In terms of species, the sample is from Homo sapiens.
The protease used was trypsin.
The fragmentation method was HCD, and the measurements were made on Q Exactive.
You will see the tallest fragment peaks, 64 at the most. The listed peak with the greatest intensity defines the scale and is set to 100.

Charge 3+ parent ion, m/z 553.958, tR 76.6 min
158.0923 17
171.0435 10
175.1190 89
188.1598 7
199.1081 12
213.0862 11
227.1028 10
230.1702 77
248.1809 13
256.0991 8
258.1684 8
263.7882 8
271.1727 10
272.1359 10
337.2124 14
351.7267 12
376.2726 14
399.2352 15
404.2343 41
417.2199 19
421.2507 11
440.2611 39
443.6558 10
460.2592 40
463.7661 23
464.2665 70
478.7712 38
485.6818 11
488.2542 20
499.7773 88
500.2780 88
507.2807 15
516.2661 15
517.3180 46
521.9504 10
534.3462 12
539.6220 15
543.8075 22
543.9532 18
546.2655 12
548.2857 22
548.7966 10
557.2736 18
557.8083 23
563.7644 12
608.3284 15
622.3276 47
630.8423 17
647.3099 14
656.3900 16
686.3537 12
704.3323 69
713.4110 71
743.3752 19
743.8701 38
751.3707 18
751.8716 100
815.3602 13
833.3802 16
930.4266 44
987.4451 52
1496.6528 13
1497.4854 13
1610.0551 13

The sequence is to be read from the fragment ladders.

Charge 3+ and m/z 553.958 put the neutral mass of the precursor at 1658.852 Da.

Start at 19.018 (water plus a proton) and follow the y series from the C-terminus:
y1 175.1190: +156.1012 = R
y3 417.2199: +242.1009 = a gap that could be N + Q
y4 546.2655: +129.0456 = E
y5 647.3099: +101.0444 = T
y6 704.3323: +57.0224 = G
y7 833.3802: +129.0479 = E
y8 930.4266: +97.0464 = P
y9 987.4451: +57.0185 = G
Whole peptide (MH+) minus the last y ion: 672.41 = residues left unassigned

b ions: N-terminus first, starting mass one proton (1.007):
b2 404.2343: +403.2270 = a gap consistent with S + S, after taking off the terminal +229.16
b3 517.3180: +113.0837 = L/I

The complement of y 987.4451 lies 156.10 from b 517.3180: R

Putting the steps together: [403.2270 Da]LRGPEGTE[242.1009 Da]R. This is not a full sequence. L stands for leucine or isoleucine, which have the same mass.

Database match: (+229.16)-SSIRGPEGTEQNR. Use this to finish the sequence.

(+229.16)-SS weighs 403.227, for the gap of 403.2270.
QN weighs 242.102, for the gap of 242.1009.
Peptide mass: 1658.854 Da (calculated).

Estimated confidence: 99%
Peak assignments:
158.0923: y1-NH3
175.1190: y1
199.1081: int. PE-CO
227.1028: int. PE
230.1702: tag ion
272.1359: y2-NH3
337.2124: b4++
404.2343: b2
417.2199: y3
478.7712: b7++
507.2807: b8++
517.3180: b3
546.2655: y4
548.2857: p-NH3+++
548.7966: b9-H2O++
557.8083: b9++
563.7644: y10-NH3++
622.3276: b10++
647.3099: y5
656.3900: b4-NH3
686.3537: b11++
704.3323: y6
713.4110: b5-NH3
743.3752: b12++
815.3602: y7-H2O
833.3802: y7
930.4266: y8
987.4451: y9